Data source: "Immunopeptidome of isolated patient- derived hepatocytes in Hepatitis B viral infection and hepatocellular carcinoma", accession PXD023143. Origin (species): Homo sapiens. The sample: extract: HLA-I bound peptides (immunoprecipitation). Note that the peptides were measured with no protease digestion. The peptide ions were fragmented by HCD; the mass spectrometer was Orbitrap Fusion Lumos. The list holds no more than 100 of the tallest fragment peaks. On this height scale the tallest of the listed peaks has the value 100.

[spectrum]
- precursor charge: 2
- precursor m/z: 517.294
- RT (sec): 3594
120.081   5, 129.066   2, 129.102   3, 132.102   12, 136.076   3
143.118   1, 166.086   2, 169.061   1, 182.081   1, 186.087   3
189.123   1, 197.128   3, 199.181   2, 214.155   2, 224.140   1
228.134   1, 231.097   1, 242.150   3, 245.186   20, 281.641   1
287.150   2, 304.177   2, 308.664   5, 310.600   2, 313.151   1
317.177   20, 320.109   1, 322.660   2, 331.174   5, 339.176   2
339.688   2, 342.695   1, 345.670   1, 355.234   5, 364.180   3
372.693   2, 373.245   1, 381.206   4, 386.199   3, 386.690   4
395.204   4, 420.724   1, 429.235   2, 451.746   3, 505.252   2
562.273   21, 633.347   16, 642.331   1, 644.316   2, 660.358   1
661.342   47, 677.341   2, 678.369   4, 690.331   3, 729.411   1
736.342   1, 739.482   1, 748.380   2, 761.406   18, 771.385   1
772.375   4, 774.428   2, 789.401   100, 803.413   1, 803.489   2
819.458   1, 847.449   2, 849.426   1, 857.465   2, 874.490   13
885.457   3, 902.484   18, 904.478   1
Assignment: FRSNGVQLL
ID confidence: 99%
PTMs: none
Share of listed intensity explained: 76%
Backbone bonds with an ion: 6 of 8
Protein: Protein unc-45 homolog A (UNC45A, Q9H3U1)
Peak assignments:
132.102 y1
245.186 y2
373.245 y3
304.177 b2
505.252 b4
562.273 b5
281.641 b5^2+
661.342 b6
331.174 b6^2+
789.401 b7
395.204 b7^2+
902.484 b8
451.746 b8^2+
355.234 y3-H2O
287.150 b2-NH3
644.316 b6-NH3
322.660 b6-NH3^2+
771.385 b7-H2O
772.375 b7-NH3
386.199 b7-H2O^2+
386.690 b7-NH3^2+
885.457 b8-NH3
633.347 a6
761.406 a7
874.490 a8
214.155 QL-CO internal
228.134 VQ internal
242.150 QL internal
120.081 imm(F)